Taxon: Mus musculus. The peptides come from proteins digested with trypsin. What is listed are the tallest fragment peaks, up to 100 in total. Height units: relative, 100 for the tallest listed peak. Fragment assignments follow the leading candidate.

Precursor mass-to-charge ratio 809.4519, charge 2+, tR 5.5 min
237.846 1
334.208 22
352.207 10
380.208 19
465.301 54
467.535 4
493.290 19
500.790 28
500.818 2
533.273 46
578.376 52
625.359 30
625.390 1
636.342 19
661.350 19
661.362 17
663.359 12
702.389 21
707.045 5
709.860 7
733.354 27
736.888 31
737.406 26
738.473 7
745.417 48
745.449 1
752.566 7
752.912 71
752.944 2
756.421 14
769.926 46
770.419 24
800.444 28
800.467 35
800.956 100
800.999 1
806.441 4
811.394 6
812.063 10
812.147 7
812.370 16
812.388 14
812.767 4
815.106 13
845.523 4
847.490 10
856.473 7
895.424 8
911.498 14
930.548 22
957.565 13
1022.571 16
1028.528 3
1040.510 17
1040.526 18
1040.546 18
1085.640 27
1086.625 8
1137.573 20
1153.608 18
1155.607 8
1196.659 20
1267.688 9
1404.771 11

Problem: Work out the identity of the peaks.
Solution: y5 = 661.350, y7 +HL = 911.498, y8 +E = 1040.546, y9 +I = 1153.608, y11(2+) +HL = 702.389, y12(2+) +T = 752.912, b5 = 578.376, b8 +EHL = 957.565, b9 +K = 1085.640, y6-H2O = 756.421, b10-H2O = 1196.659, b11-NH3(2+) = 663.359, precursor-H2O(2+) = 800.444

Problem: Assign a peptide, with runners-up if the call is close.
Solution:
- LTHLIEHLKEQEK - confident

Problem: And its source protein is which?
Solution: Pericentriolar material 1 protein (Pcm1, Q9R0L6), residues 239 to 251.

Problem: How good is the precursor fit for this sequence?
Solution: Calculated m/z: 809.4516; error: +0.4 ppm.